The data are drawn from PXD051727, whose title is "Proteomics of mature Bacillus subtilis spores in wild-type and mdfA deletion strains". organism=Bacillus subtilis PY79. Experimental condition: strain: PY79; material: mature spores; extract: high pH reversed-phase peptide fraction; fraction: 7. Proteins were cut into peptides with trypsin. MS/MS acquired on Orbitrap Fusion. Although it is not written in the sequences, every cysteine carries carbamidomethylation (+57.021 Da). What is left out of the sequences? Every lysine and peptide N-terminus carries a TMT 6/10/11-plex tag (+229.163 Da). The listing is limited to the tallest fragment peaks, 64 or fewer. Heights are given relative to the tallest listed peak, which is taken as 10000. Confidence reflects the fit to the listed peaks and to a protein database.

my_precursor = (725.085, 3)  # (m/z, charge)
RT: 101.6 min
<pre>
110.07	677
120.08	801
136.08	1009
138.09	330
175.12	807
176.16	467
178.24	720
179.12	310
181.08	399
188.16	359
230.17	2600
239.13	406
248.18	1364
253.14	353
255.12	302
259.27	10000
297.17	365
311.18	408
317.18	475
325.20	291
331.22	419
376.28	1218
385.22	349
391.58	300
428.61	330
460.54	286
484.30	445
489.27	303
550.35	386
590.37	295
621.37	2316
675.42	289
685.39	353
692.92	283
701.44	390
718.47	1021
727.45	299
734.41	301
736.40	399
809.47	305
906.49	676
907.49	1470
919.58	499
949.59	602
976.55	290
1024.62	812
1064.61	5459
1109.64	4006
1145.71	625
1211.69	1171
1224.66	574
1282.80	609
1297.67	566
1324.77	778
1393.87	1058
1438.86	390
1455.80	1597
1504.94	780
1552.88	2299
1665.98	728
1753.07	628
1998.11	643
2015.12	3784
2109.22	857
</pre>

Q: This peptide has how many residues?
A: Its length is 14 residues.

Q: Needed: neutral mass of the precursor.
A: Multiplying (m/z − 1.00728) by 3 gives a neutral mass of 2172.233 Da.

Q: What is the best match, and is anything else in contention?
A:
1. TFNKDFLIDLIGYR, 0.99

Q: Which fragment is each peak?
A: 120.08 is Imm-F, 136.08 is Imm-Y, 175.12 is y1, 230.17 is tag ion, 331.22 is b1, 489.27 is internal DFLI, 621.37 is y5, 736.40 is y6, 949.59 is b4, 1064.61 is b5, 1109.64 is y9, 1211.69 is b6, 1224.66 is y10, 1324.77 is b7, 1552.88 is b9, 1665.98 is b10

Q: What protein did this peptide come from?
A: 2-oxoglutarate dehydrogenase E1 component (odhA, P23129), residues 448 to 461.